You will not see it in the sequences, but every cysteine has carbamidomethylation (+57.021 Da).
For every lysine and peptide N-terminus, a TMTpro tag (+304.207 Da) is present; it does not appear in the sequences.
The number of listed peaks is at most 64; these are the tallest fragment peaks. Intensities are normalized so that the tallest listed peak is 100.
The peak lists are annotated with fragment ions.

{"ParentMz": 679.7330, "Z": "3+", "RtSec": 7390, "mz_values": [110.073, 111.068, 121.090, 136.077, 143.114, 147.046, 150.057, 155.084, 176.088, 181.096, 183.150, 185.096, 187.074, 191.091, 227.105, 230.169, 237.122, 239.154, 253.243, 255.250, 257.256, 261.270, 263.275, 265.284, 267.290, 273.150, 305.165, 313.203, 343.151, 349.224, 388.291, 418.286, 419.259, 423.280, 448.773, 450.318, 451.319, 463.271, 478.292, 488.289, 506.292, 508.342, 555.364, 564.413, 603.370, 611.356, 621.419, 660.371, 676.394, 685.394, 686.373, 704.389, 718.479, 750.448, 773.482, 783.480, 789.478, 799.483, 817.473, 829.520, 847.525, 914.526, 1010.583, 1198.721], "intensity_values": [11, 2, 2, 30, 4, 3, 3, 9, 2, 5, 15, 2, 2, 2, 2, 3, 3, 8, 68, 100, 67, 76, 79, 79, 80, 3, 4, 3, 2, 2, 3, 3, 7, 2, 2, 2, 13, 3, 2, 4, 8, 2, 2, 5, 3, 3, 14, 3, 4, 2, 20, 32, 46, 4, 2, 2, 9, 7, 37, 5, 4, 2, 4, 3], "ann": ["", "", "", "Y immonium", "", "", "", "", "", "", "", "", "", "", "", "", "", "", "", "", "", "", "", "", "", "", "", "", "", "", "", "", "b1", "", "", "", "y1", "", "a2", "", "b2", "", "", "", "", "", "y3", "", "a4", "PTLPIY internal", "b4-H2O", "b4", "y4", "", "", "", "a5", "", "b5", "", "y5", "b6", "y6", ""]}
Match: NSPTLPIYEPGLK
Estimated probability: 99%
Monoisotopic mass: 2036.1803 Da; Explained intensity: 25%; Bonds covered: 10 of 12; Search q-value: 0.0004; Observed mass: 2036.177 Da

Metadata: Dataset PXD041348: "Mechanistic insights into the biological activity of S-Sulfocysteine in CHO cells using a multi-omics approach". Source organism: Cricetulus griseus. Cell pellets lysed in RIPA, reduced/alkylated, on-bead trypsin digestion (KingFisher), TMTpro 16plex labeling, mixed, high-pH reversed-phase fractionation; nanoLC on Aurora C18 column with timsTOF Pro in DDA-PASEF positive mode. Sample conditions: run type: fraction series; strain: CHO-K1 GS; material: cells; extract: tryptic peptides, high pH reversed-phase fraction; fraction: fraction 3. Peptides were generated by digestion with trypsin. Spectra from timsTOF Pro.